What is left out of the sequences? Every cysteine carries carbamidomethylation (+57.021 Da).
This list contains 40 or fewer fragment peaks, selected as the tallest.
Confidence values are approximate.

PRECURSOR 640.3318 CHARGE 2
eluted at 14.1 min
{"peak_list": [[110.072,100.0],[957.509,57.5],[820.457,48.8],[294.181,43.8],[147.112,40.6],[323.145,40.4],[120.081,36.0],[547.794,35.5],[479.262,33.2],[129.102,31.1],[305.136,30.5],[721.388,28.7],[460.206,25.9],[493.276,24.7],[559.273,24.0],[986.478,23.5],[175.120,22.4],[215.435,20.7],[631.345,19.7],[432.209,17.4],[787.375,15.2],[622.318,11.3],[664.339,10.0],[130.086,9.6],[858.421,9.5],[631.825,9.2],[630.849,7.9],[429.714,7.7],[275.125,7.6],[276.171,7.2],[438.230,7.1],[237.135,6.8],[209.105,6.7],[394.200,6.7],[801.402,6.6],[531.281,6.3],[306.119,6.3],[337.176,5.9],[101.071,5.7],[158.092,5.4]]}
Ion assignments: {"110.072": "imm. H", "957.509": "y8", "820.457": "y7", "294.181": "y2", "147.112": "y1", "323.145": "b3", "120.081": "imm. F", "547.794": "y9++", "479.262": "y8++", "129.102": "y1-H2O", "305.136": "b3-H2O", "721.388": "y6", "460.206": "b4", "493.276": "y4", "559.273": "b5", "986.478": "b9", "432.209": "a4", "787.375": "b7", "622.318": "y5", "130.086": "y1-NH3", "858.421": "b8", "631.825": "precursor-NH3++", "429.714": "b8++", "275.125": "HH internal", "276.171": "y2-H2O", "237.135": "HV internal", "209.105": "AH internal", "394.200": "b7++", "531.281": "a5", "306.119": "b3-NH3", "101.071": "imm. Q", "158.092": "a2"}
Peptide: NAHHVVEAQFK
Confidence: high
Elemental formula: C57H86N18O16
Intensity explained: 88%
Protein: Imidazoleglycerol-phosphate dehydratase (hisB, Q0RM77)
Protein's organism: Frankia alni
Measured neutral mass: 1278.649 Da
Order not fixed by the main ion series: N1-A2

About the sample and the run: Species of origin: Frankia alni ACN14a. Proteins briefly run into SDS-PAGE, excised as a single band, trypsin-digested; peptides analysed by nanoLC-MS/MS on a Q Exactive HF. Experimental condition: strain: ACN14a. Proteins were digested with trypsin.